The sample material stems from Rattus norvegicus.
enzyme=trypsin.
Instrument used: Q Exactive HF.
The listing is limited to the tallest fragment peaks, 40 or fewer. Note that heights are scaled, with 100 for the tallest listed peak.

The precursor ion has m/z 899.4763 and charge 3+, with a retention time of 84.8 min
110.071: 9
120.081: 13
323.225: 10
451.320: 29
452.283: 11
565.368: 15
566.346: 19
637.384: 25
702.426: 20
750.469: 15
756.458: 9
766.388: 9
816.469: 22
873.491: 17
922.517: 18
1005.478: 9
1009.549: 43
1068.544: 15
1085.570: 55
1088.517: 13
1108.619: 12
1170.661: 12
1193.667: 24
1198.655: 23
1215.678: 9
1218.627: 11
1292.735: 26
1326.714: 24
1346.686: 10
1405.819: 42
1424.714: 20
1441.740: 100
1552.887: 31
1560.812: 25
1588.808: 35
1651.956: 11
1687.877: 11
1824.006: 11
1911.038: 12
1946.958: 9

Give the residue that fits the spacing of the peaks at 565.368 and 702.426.
The two peaks differ by 137.058; this matches histidine (H), residue mass 137.059.

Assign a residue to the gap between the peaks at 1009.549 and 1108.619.
Here the gap is 99.070, a match for valine (V) with its residue mass of 99.068.

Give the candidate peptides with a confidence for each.
(+304.21)-FLHNGPDLQDFVSGDLADK(+304.21)
Assignment confidence: firm

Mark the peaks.
1441.740 = b10; 1085.570 = b7; 1009.549 = y7; 1588.808 = b11; 451.320 = y1; 1560.812 = a11; 637.384 = y3; 1326.714 = b9; 1198.655 = b8; 816.469 = b4; 702.426 = b3; 1424.714 = b10-17; 566.346 = y2; 922.517 = y6; 873.491 = b5; 1068.544 = b7-17; 750.469 = y4; 565.368 = b2; 120.081 = immonium F; 1170.661 = a8; 1108.619 = y8; 1687.877 = b12; 452.283 = b1; 110.071 = immonium H; 1946.958 = b15